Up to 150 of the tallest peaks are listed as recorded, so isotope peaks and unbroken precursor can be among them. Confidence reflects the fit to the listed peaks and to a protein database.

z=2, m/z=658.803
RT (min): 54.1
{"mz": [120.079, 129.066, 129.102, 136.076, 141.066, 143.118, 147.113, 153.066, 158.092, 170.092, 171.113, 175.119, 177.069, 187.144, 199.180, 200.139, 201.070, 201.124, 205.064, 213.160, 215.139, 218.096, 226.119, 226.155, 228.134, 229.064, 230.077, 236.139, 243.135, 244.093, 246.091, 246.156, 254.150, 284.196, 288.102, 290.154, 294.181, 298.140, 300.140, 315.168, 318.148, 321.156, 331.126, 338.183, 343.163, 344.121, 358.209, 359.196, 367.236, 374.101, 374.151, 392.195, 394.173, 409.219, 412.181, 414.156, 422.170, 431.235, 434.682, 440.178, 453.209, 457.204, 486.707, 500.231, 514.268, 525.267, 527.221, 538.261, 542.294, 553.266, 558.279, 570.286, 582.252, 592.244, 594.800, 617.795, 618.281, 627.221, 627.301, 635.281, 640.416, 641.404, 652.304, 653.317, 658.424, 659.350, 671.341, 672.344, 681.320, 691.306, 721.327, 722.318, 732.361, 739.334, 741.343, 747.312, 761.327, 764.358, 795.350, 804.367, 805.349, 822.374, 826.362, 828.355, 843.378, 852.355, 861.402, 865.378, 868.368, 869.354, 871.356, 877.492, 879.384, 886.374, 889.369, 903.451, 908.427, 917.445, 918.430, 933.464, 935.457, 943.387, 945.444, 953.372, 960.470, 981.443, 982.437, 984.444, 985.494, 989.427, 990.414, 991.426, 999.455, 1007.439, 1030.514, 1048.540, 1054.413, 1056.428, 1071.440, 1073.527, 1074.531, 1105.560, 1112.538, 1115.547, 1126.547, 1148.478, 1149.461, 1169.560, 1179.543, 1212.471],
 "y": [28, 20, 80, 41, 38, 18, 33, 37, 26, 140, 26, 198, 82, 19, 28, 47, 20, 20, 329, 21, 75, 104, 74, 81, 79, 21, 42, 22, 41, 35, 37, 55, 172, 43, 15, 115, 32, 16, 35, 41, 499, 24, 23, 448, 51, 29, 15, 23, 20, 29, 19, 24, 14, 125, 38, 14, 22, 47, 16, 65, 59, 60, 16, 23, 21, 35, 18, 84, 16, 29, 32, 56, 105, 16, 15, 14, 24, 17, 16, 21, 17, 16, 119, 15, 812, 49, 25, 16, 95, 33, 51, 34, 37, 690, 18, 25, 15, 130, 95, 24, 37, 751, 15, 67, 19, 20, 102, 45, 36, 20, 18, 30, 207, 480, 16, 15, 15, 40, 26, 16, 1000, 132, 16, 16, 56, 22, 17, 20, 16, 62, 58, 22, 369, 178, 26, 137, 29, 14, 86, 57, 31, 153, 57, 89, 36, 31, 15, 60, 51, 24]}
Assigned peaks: 136.076 -> imm Y, 141.066 -> b2-CH4SO, 158.092 -> y1-NH3, 175.119 -> y1, 177.069 -> a2, 205.064 -> b2, 246.156 -> y2, 254.150 -> b3-CH4SO, 284.196 -> int(GLL), 290.154 -> a3, 300.140 -> b3-H2O, 318.148 -> b3, 331.126 -> int(SNE), 367.236 -> b4-CH4SO, 392.195 -> y3-NH3, 409.219 -> y3, 431.235 -> b4, 434.682 -> y7-H2O 2+, 500.231 -> y8 2+, 514.268 -> b5-CH4SO, 538.261 -> y4, 635.281 -> y5-NH3, 652.304 -> y5, 721.327 -> y6-H2O, 739.334 -> y6, 761.327 -> b7-H2O, 822.374 -> y7-CH4SO, 868.368 -> y7-H2O, 886.374 -> y7, 935.457 -> y8-CH4SO, 981.443 -> y8-H2O, 999.455 -> y8, 1048.540 -> y9-CH4SO, 1054.413 -> b9-NH3, 1071.440 -> b9, 1105.560 -> y10-CH4SO, 1112.538 -> y9, 1169.560 -> y10
Suggested sequence: M[+15.9949]GLLM[+15.9949]SNEYAR (prob. 0.99)
Modifications: oxidation on M1 and oxidation on M5 | Elemental formula: C54H89N15O19S2 | Monoisotopic mass: 1315.5901 Da | Intensity explained: 52% | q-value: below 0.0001 | Protein: Uncharacterized protein (g.20466, A0A1B6F4J5) | Protein positions: 46-56 | Measured neutral mass: 1315.591 Da
Likely also present: NMQDM[+15.9949]VEDYR, 2+, precursor 658.77. Ions: 246.091 -> b2, 338.183 -> y2, 374.151 -> b3, 453.209 -> y3, 582.252 -> y4, 681.320 -> y5, 828.355 -> y6, 943.387 -> y7

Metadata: Recorded for this sample: organism: Cuerna striata; material: spermatostyles (pooled from several males); extract: SDS-PAGE gel slice, in-gel tryptic digest; fraction: gel slice 4. Peptides were generated by digestion with trypsin. Which instrument? Orbitrap Fusion Lumos.